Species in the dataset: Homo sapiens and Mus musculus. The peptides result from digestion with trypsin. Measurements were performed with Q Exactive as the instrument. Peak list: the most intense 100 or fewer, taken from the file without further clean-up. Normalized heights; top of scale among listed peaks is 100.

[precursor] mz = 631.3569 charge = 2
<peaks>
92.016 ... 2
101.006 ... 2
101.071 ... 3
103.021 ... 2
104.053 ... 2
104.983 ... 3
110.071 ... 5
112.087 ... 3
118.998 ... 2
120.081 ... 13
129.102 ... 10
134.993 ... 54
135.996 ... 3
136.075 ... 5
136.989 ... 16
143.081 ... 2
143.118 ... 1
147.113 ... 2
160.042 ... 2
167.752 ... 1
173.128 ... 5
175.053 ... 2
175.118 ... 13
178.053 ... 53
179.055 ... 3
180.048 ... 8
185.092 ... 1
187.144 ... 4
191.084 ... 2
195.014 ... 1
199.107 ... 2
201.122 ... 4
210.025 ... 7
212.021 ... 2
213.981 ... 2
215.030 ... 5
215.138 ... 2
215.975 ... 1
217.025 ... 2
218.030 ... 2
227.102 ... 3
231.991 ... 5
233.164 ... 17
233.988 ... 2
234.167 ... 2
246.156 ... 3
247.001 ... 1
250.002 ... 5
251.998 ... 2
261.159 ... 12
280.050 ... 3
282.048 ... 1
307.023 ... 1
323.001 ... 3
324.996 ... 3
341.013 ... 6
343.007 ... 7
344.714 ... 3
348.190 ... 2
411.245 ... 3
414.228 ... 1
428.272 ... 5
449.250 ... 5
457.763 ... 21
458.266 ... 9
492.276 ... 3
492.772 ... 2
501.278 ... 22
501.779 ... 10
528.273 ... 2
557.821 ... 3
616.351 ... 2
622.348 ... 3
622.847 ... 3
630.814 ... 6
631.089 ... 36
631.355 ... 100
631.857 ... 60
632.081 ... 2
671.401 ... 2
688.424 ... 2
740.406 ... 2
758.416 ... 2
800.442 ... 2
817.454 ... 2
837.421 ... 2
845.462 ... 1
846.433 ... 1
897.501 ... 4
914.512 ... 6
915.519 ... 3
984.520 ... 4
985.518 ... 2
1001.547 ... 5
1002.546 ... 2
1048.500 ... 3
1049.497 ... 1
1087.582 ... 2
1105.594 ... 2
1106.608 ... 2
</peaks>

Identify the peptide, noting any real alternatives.
1) FLSPEFIPRR - 99%

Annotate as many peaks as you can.
immonium R-NH3 (112.087), immonium F (120.081), y1 (175.118), a2 (233.164), a2 iso1 (234.167), b2 (261.159), y5²⁺ (344.714), b3 (348.190), y3-NH3 (411.245), y3 (428.272), y7-NH3²⁺ (449.250), y7²⁺ (457.763), y7²⁺ iso1 (458.266), y8-H2O²⁺ (492.276), y8²⁺ (501.278), y8²⁺ iso1 (501.779), y9²⁺ (557.821), p-H2O²⁺ (622.348), p-NH3²⁺ (622.847), p²⁺ (631.355), p²⁺ iso1 (631.857), y5-NH3 (671.401), y5 (688.424), internal PEFIPR (740.406), y6-NH3 (800.442), y7-NH3 (897.501), y7 (914.512), y7 iso1 (915.519), y8-NH3 (984.520), y8-NH3 iso1 (985.518), y8 (1001.547), y8 iso1 (1002.546), b9 (1087.582)

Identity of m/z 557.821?
Assignment for m/z 557.821: y9²⁺, i.e. the last 9 residues (LSPEFIPRR), charge 2+.

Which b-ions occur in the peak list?
b2, b3 and b9.